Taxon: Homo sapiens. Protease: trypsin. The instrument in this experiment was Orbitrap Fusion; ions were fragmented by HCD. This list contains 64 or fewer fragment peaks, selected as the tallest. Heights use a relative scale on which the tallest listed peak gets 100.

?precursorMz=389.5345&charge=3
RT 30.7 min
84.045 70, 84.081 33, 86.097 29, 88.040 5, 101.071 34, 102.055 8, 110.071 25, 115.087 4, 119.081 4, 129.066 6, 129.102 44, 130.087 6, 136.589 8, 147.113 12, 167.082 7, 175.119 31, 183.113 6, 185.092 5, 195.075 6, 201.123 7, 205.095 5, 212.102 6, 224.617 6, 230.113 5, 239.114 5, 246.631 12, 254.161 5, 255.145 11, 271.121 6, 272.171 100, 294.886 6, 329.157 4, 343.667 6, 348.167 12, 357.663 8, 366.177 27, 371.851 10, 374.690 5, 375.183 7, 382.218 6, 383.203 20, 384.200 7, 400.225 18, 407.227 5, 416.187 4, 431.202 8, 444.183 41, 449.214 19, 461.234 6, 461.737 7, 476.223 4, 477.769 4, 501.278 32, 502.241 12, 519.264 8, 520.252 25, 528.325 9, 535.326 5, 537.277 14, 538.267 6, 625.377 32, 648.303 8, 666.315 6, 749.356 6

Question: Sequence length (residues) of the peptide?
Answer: The peptide has 10 residues.

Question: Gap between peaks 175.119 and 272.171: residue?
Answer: Gap: 97.052 | Match: proline (P) | Residue mass: 97.053

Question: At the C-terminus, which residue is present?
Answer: That is arginine (R).

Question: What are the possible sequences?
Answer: EVHTAQTQPR, 0.99

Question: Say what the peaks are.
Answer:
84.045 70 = E-H2O immonium, 84.081 33 = ?, 86.097 29 = ?, 88.040 5 = ?, 101.071 34 = Q immonium, 102.055 8 = a1, 110.071 25 = H immonium, 115.087 4 = ?, 119.081 4 = ?, 129.066 6 = ?, 129.102 44 = ?, 130.087 6 = ?, 136.589 8 = y2 2+, 147.113 12 = ?, 167.082 7 = ?, 175.119 31 = y1, 183.113 6 = ?, 185.092 5 = ?, 195.075 6 = ?, 201.123 7 = a2, 205.095 5 = ?, 212.102 6 = int. QT-H2O, 224.617 6 = ?, 230.113 5 = int. QT, 239.114 5 = int. HT, 246.631 12 = ?, 254.161 5 = y2-H2O, 255.145 11 = y2-NH3, 271.121 6 = ?, 272.171 100 = y2, 294.886 6 = ?, 329.157 4 = ?, 343.667 6 = ?, 348.167 12 = b3-H2O, 357.663 8 = ?, 366.177 27 = b3, 371.851 10 = ?, 374.690 5 = ?, 375.183 7 = b7-H2O 2+, 382.218 6 = y3-H2O, 383.203 20 = y3-NH3, 384.200 7 = ?, 400.225 18 = y3, 407.227 5 = ?, 416.187 4 = ?, 431.202 8 = ?, 444.183 41 = ?, 449.214 19 = b4-H2O, 461.234 6 = y8-NH3 2+, 461.737 7 = y8-NH3 2+ M+1, 476.223 4 = ?, 477.769 4 = ?, 501.278 32 = y4, 502.241 12 = ?, 519.264 8 = ?, 520.252 25 = b5-H2O, 528.325 9 = ?, 535.326 5 = ?, 537.277 14 = ?, 538.267 6 = b5, 625.377 32 = ?, 648.303 8 = b6-H2O, 666.315 6 = b6, 749.356 6 = b7-H2O

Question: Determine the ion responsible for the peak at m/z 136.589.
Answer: Ion y2 2+ is the peak at m/z 136.589: the last 2 residues (PR), charge 2+.

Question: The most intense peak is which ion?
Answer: At m/z 272.171: y2, corresponding to the last 2 residues (PR), charge 1+.

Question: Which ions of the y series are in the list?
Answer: y1, y2, y3 and y4.

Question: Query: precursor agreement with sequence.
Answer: The calculated value is m/z 389.5353, and the resulting error is -2.0 ppm.